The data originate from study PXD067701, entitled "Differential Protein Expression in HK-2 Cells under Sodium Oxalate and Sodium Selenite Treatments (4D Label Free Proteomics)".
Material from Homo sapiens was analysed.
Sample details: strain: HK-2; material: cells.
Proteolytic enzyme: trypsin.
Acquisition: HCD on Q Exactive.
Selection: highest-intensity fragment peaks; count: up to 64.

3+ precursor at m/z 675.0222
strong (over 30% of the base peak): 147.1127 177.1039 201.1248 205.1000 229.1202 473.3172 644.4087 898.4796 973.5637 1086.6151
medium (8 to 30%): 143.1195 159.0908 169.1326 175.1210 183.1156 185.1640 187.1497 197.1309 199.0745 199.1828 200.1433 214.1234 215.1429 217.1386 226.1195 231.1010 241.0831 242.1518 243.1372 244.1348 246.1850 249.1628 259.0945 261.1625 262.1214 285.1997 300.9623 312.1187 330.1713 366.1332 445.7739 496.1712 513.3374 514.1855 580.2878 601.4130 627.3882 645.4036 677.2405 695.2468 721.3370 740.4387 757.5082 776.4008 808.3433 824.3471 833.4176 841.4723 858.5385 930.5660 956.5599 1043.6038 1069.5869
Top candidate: EEASDYLELDTIK(carb)NLVK
Conf.: 90%
PTMs: carbamylation on K13; Monoisotopic mass: 2022.0157 Da; Error: +14.3 ppm; Intensity explained: 32%; Backbone bonds with an ion: 10 of 16; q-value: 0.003; Species: Homo sapiens; Order not shown by the fragments: A3-Y6, E8-L9, N14-L15
Assigned peaks: 147.1127: y(1); 246.1850: y(2); 473.3172: y(4); 644.4087: y(5); 757.5082: y(6); 858.5385: y(7); 973.5637: y(8); 259.0945: b(2); 695.2468: b(6); 808.3433: b(7); 627.3882: y(5)-NH3; 956.5599: y(8)-NH3; 241.0831: b(2)-H2O; 312.1187: b(3)-H2O; 514.1855: b(5)-H2O; 677.2405: b(6)-H2O; 231.1010: a(2); 366.1332: internal SDY